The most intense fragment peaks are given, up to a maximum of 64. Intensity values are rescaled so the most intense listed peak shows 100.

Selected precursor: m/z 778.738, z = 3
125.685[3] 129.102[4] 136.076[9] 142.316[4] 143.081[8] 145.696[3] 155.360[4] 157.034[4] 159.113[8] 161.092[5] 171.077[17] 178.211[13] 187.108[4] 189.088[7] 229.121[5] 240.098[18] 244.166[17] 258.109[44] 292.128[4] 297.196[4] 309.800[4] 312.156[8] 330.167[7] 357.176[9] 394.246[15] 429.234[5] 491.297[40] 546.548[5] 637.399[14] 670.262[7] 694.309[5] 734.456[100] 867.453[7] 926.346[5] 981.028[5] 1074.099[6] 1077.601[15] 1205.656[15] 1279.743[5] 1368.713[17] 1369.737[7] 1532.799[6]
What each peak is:
mz,ion
129.102,y1-H2O
136.076,imm. Y
159.113,int. SV-CO
161.092,a2
171.077,b2-H2O
187.108,int. SV
189.088,b2
244.166,y2
258.109,b3-H2O
292.128,int. YQ
312.156,int. VET-H2O
330.167,int. VET
357.176,b4-H2O
394.246,int. PPAK
429.234,int. VVET
491.297,int. PPPAK
637.399,y6
734.456,y7
1077.601,y10
1205.656,y11
1368.713,y12
What it could be:
1) STSVVETVYYQNTQPPPAKPK (confidence 0.90)
PTMs: none; Intensity explained: 74%; Bonds covered: 7 of 20; Protein: Cyclin-dependent kinase 12 (LOC113492083, A0A7E5VA88); Protein's organism: Trichoplusia ni; Precursor neutral mass: 2333.192 Da

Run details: The study's record names Spodoptera frugiperda and Trichoplusia ni. Recorded for this sample: strain: High Five; material: cells; extract: tryptic peptides, high pH reversed-phase prefractionated; method: MaxQuant Andromeda peak list, HCD FTMS. Digestion: trypsin. Peaks come from MaxQuant's processed lists, in which most multiply charged fragments are given as 1+.